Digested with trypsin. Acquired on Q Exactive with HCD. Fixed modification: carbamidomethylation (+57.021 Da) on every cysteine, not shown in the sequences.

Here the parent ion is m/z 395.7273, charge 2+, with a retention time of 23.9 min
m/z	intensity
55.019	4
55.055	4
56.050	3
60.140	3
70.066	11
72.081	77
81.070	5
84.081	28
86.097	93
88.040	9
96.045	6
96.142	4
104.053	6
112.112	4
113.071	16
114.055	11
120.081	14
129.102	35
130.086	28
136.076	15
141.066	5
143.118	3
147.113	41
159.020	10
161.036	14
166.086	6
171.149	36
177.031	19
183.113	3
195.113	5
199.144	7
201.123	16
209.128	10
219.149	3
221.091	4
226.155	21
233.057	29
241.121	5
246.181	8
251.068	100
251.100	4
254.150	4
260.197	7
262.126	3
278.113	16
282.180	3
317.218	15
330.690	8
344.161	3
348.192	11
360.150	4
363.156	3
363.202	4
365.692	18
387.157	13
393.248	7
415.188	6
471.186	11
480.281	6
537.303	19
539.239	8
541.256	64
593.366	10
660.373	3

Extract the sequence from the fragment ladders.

Neutral precursor mass: 789.440 Da, from m/z 395.7273 at charge 2+.

y fragments, read from the C-terminus, starting with one water and one proton (19.018):
y1 147.113: +128.095 = K
y2 260.197: +113.084 = L/I
y3 317.218: +57.021 = G
y4 480.281: +163.063 = Y
y5 537.303: +57.022 = G
Remainder from the last y ion to MH+: 253.14 = a mass that would fit P + R

b series | from N-terminus | start H+ (1.007):
b1 141.066: +140.059 = N with the terminal +26.02
b2 254.150: +113.084 = L/I

matched_peptide = (+26)-NLGYGLK; calculated_mass = 789.438 Da. Telling L from I takes more than these masses.

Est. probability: 90%
Assignments: 84.081: immonium K-NH3; 86.097: immonium L/I; 113.071: a1; 129.102: y1-H2O; 130.086: y1-NH3; 136.076: immonium Y; 141.066: b1; 147.113: y1; 226.155: a2; 254.150: b2; 260.197: y2; 278.113: int(GYG); 317.218: y3; 480.281: y4; 537.303: y5